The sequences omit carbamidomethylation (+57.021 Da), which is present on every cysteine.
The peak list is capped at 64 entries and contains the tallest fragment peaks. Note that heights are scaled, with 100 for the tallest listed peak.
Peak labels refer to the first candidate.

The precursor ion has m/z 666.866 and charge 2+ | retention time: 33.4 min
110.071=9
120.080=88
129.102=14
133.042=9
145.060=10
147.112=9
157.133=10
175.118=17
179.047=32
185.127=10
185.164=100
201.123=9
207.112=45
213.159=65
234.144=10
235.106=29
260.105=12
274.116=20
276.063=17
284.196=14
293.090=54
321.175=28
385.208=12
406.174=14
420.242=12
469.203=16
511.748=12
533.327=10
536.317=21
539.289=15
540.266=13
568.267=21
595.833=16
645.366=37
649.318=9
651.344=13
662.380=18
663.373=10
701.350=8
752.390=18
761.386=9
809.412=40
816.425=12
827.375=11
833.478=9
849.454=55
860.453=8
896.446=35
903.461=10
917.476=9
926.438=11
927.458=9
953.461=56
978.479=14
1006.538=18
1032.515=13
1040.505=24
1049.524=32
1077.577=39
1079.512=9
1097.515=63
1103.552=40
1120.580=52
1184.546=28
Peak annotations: 129.102 y1-H2O+ | 147.112 y1+ | 185.164 a2+ | 213.159 b2+ | 234.144 y2+ | 284.196 b3+ | 321.175 y3+ | 420.242 y4+ | 533.327 y5+ | 1032.515 y9-NH3+ | 1103.552 y10-NH3+ | 1120.580 y10+
Ranked matches:
1. VLADTK[+43.0058]ELVSSK, probability 0.90
Modifications: carbamylation on K6
Theoretical neutral mass: 1331.7296 Da
Intensity explained: 25%
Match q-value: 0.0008
Taxon: Homo sapiens
Residues whose order the peaks leave open: V1-L2, D4-E7

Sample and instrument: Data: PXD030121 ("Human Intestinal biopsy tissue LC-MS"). The analysed material came from Homo sapiens. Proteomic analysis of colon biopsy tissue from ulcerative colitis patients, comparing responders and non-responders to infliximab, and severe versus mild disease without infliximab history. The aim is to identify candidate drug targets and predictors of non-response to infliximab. Conditions of this sample: material: colon biopsy tissue; clinical group: severe ulcerative colitis; treatment: none (no infliximab history). The sample was digested using trypsin. The instrument was Orbitrap Exploris 480, and the fragmentation method was HCD.